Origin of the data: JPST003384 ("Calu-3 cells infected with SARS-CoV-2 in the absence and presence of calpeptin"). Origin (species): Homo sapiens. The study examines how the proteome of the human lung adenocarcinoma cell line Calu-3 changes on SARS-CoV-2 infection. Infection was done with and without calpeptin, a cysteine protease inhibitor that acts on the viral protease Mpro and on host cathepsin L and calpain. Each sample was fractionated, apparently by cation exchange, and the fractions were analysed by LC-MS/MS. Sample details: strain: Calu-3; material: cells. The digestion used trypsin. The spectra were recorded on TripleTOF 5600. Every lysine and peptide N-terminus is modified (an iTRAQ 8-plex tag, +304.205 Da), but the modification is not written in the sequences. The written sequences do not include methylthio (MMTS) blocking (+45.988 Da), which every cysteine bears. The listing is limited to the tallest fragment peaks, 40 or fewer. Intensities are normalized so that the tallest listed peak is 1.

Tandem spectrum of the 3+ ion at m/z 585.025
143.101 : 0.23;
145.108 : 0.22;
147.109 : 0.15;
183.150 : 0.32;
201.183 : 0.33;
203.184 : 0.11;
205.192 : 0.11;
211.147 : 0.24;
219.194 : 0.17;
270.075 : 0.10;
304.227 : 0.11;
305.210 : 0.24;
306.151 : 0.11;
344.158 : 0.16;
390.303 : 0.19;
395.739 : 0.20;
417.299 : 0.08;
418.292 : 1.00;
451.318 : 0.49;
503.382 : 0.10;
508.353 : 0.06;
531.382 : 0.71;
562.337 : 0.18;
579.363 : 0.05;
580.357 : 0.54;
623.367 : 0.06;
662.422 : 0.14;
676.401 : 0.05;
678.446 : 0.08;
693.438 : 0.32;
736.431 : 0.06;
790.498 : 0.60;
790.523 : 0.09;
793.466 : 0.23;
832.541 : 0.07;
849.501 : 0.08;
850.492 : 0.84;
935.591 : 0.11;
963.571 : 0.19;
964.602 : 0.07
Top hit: ILFDGIPLEK - 99%
Modifications: only the fixed ones
Chemical formula: C69[13C]14H137N17[15N]2O21
Organism: Homo sapiens
Neutral mass: 1752.053 Da
Matched peaks: {"b1": 418.292, "b5": 850.492, "b2": 531.382, "y4": 790.498, "y2": 580.357, "y1": 451.318, "y3": 693.438, "whole tag": 305.210, "b4": 793.466, "a1": 390.303, "b6": 963.571, "y2-H2O": 562.337, "a2": 503.382, "b3": 678.446, "p-NH3(3+)": 579.363, "y3-NH3": 676.401}